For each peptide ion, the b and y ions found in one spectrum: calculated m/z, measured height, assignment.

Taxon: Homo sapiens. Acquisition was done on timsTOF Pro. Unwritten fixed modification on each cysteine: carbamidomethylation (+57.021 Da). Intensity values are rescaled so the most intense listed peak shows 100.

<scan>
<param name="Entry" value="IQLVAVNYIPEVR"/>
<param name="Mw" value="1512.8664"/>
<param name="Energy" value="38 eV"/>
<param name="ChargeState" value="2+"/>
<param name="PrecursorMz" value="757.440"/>
<productMz>242.150 274.187 355.234 403.230 454.302 500.283 525.340 613.367 624.408 738.451 776.430 890.473 901.514 989.541 1060.579 1159.647 1240.694 1272.731</productMz>
<h>31.5 30.6 94.0 31.1 26.0 100.0 41.3 75.3 9.8 27.7 71.5 40.8 19.2 55.8 35.3 23.8 21.3 24.3</h>
<ion>"b2" "y2" "b3" "y3" "b4" "y4" "b5" "y5" "b6" "b7" "y6" "y7" "b8" "y8" "y9" "y10" "b11" "y11"</ion>
</scan>

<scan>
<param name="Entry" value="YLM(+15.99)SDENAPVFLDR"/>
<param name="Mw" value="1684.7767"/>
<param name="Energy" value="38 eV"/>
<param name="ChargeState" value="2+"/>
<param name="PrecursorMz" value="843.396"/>
<productMz>277.155 290.146 403.230 424.190 511.222 550.298 626.249 649.367 746.420 755.292 817.457 869.335 931.500 940.372 1060.542 1175.569 1262.601 1283.561 1396.645 1409.637</productMz>
<h>12.6 31.1 56.8 54.2 14.2 45.8 21.6 27.4 100.0 24.2 24.2 6.8 24.7 11.6 20.5 32.6 13.2 13.7 12.1 20.0</h>
<ion>"b2" "y2" "y3" "b3" "b4" "y4" "b5" "y5" "y6" "b6" "y7" "b7" "y8" "b8" "y9" "y10" "y11" "b11" "b12" "y12"</ion>
</scan>

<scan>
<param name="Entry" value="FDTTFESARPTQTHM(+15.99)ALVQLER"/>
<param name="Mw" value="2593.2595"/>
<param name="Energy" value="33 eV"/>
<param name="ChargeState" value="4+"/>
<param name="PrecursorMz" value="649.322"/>
<productMz>263.103 417.246 528.243 545.304 556.798 607.322 644.373 671.351 757.457 828.341 828.494 899.378 927.486 975.529 992.007 1065.542 1112.588</productMz>
<h>66.1 87.6 42.1 57.9 100.0 54.5 9.1 30.6 55.4 37.2 70.3 34.7 24.0 53.7 34.7 24.0 34.7</h>
<ion>"b2" "y3" "b9(2+)" "y4" "y9(2+)" "y10(2+)" "y5" "y11(2+)" "y6" "b7" "y7" "b8" "y16(2+)" "y8" "y17(2+)" "y18(2+)" "y9"</ion>
</scan>

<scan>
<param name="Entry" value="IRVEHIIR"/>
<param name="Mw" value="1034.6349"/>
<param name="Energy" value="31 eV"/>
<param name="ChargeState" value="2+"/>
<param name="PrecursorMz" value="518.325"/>
<productMz>270.192 288.203 401.287 498.303 538.346 635.362 667.389 748.446 766.457 861.531</productMz>
<h>38.9 14.8 35.8 49.4 62.9 58.6 100.0 45.7 83.9 7.4</h>
<ion>"b2" "y2" "y3" "b4" "y4" "b5" "y5" "b6" "y6" "b7"</ion>
</scan>

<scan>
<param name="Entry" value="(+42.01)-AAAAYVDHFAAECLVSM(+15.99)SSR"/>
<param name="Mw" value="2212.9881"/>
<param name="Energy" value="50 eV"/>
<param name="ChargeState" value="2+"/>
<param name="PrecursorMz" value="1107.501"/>
<productMz>256.129 327.166 349.183 490.230 583.250 589.298 682.319 795.403 841.384 955.434 988.452 1155.513 1226.550 1510.678</productMz>
<h>62.4 100.0 22.8 53.5 67.3 53.5 48.5 90.1 79.2 50.5 41.6 32.7 29.7 52.5</h>
<ion>"b3" "b4" "y3" "b5" "y5" "b6" "y6" "y7" "b8" "y8" "b9" "y10" "y11" "y13"</ion>
</scan>

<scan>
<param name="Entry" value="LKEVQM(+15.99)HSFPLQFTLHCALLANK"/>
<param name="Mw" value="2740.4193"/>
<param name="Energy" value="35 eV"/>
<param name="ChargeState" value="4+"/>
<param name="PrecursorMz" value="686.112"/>
<productMz>242.186 261.156 332.193 371.229 441.729 445.277 463.747 470.297 485.245 520.289 558.361 558.779 570.813 598.356 629.398 644.348 663.847 708.377 727.877 745.391 764.919 789.429 801.411 813.445 882.450 886.979 908.477 926.488 930.495 969.482 977.006 999.025 1039.572 1057.021 1072.543 1092.540 1116.551 1140.619 1205.624 1287.688</productMz>
<h>48.0 64.7 73.5 73.5 78.4 51.0 87.3 22.5 52.9 85.3 46.1 52.9 49.0 65.7 44.1 38.2 72.6 66.7 100.0 64.7 71.6 56.9 92.1 86.3 9.8 63.7 27.4 39.2 45.1 56.9 31.4 52.9 69.6 42.2 66.7 65.7 83.3 20.6 45.1 40.2</h>
<ion>"b2" "y2" "y3" "b3" "b7(2+)" "y4" "y8(2+)" "b4" "b8(2+)" "y9(2+)" "y5" "b9(2+)" "y10(2+)" "b5" "y6" "y11(2+)" "b11(2+)" "y12(2+)" "b12(2+)" "b6" "y13(2+)" "y7" "b13(2+)" "y14(2+)" "b7" "y15(2+)" "b15(2+)" "y8" "y16(2+)" "b8" "b16(2+)" "y17(2+)" "y9" "b17(2+)" "y18(2+)" "b18(2+)" "b9" "y10" "b20(2+)" "y11"</ion>
</scan>

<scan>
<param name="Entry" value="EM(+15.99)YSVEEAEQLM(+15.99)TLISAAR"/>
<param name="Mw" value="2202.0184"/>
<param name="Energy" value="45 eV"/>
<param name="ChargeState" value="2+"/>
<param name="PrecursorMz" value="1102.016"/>
<productMz>246.156 277.085 317.193 404.225 440.149 517.309 527.181 626.249 630.393 731.441 755.292 878.476 884.334 955.371 991.560 1084.414 1119.619 1212.473 1248.662 1319.699 1325.557 1577.784</productMz>
<h>39.5 44.9 50.3 100.0 18.4 56.4 46.9 77.5 19.7 42.8 22.4 32.0 8.2 44.9 22.4 7.5 23.8 6.8 21.1 44.2 27.9 15.6</h>
<ion>"y2" "b2" "y3" "y4" "b3" "y5" "b4" "b5" "y6" "y7" "b6" "y8" "b7" "b8" "y9" "b9" "y10" "b10" "y11" "y12" "b11" "y14"</ion>
</scan>

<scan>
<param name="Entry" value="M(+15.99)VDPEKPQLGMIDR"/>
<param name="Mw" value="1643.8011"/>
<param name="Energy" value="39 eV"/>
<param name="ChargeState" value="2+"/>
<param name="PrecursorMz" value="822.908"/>
<productMz>247.111 362.138 403.230 459.191 534.270 588.233 591.292 704.376 716.328 832.435 929.487 941.440 1057.582 1111.545 1186.625 1283.678 1398.705</productMz>
<h>30.4 70.3 10.3 8.8 18.3 19.4 29.3 12.5 13.2 4.0 100.0 16.1 3.7 4.4 24.2 19.0 8.8</h>
<ion>"b2" "b3" "y3" "b4" "y4" "b5" "y5" "y6" "b6" "y7" "y8" "b8" "y9" "b10" "y10" "y11" "y12"</ion>
</scan>

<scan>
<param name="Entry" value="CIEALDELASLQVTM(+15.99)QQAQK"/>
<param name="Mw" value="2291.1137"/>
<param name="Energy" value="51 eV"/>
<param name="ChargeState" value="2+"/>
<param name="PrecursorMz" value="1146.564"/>
<productMz>274.122 275.171 346.208 403.165 474.202 474.267 587.286 602.326 702.313 749.361 831.355 850.409 944.439 949.477 1015.477 1077.536 1102.509 1190.620 1215.593 1277.652 1343.651 1348.689 1442.720 1461.773 1590.816</productMz>
<h>41.0 20.7 41.4 92.2 96.9 45.3 100.0 89.8 96.5 21.5 99.2 78.1 65.2 39.8 52.7 76.6 33.6 27.7 9.8 62.9 30.9 44.5 21.9 15.2 16.0</h>
<ion>"b2" "y2" "y3" "b3" "b4" "y4" "b5" "y5" "b6" "y6" "b7" "y7" "b8" "y8" "b9" "y9" "b10" "y10" "b11" "y11" "b12" "y12" "b13" "y13" "y14"</ion>
</scan>

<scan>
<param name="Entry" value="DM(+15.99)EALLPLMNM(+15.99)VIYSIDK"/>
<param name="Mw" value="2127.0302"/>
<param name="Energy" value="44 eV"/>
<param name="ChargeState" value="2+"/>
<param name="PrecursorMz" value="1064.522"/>
<productMz>392.112 462.256 463.149 576.233 625.319 689.317 738.403 837.472</productMz>
<h>37.8 33.6 100.0 34.3 46.1 32.9 18.2 16.8</h>
<ion>"b3" "y4" "b4" "b5" "y5" "b6" "y6" "y7"</ion>
</scan>

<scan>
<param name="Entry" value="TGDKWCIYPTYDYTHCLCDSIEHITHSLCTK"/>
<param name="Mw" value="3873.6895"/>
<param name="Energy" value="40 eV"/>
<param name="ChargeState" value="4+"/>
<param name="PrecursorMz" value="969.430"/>
<productMz>248.160 274.103 374.658 402.198 408.191 480.253 512.732 521.275 548.782 588.278 608.307 613.303 713.361 745.366 748.308 750.827 846.414 850.890 861.392 882.882 907.432 951.412 959.498 987.448 1024.456 1031.427 1087.969 1096.557 1106.501 1188.032 1222.556 1225.498 1245.546 1269.014 1327.078 1390.077 1426.128</productMz>
<h>55.7 41.6 71.1 100.0 41.6 42.3 26.2 32.2 54.3 40.3 33.5 36.2 37.6 30.2 22.1 18.1 36.9 32.2 26.9 33.5 59.7 86.6 28.9 55.7 32.9 36.9 16.1 17.4 58.4 49.7 8.1 51.0 10.1 38.9 19.5 30.2 30.9</h>
<ion>"y2" "b3" "b6(2+)" "b4" "y3" "y8(2+)" "b8(2+)" "y4" "y9(2+)" "b5" "y5" "y10(2+)" "y12(2+)" "y6" "b6" "b12(2+)" "y7" "y14(2+)" "b7" "b14(2+)" "y15(2+)" "b15(2+)" "y8" "y16(2+)" "b8" "b16(2+)" "b17(2+)" "y9" "y18(2+)" "y19(2+)" "b10" "b19(2+)" "y20(2+)" "b20(2+)" "y21(2+)" "b22(2+)" "y23(2+)"</ion>
</scan>

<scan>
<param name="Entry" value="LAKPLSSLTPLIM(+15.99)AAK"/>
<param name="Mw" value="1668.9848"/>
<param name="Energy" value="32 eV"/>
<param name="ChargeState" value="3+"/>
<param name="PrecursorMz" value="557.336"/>
<productMz>380.225 410.276 436.222 523.360 549.307 610.392 662.391 697.424 759.443 762.447 810.508 911.556</productMz>
<h>100.0 25.2 55.9 45.9 76.6 82.9 48.7 45.0 31.5 9.0 22.5 27.0</h>
<ion>"y7(2+)" "b4" "y4" "b5" "y5" "b6" "y6" "b7" "y7" "b15(2+)" "b8" "b9"</ion>
</scan>

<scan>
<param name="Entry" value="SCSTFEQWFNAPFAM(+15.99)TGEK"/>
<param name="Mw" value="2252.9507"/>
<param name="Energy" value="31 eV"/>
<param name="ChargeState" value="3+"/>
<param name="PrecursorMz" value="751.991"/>
<productMz>276.155 333.177 434.225 436.150 448.713 484.231 581.260 583.218 614.787 652.297 712.261 799.365 840.319 896.418 967.455 1026.399 1081.498 1173.467 1228.567</productMz>
<h>54.2 72.5 45.0 32.5 51.7 100.0 32.5 35.8 32.5 32.5 21.7 35.0 30.0 82.5 41.7 85.0 49.2 32.5 38.3</h>
<ion>"y2" "y3" "y4" "b4" "y8(2+)" "y9(2+)" "y5" "b5" "y11(2+)" "y6" "b6" "y7" "b7" "y8" "y9" "b8" "y10" "b9" "y11"</ion>
</scan>

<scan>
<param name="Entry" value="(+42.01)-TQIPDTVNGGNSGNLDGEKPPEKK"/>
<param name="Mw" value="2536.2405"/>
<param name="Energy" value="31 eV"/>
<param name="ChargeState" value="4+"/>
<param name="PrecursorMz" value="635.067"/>
<productMz>275.208 482.261 656.349 797.404 813.908 1018.980 1067.506 1077.027</productMz>
<h>100.0 83.5 78.9 9.2 84.4 40.4 51.4 63.3</h>
<ion>"y2" "b4" "y12(2+)" "b7" "y16(2+)" "b20(2+)" "b21(2+)" "y21(2+)"</ion>
</scan>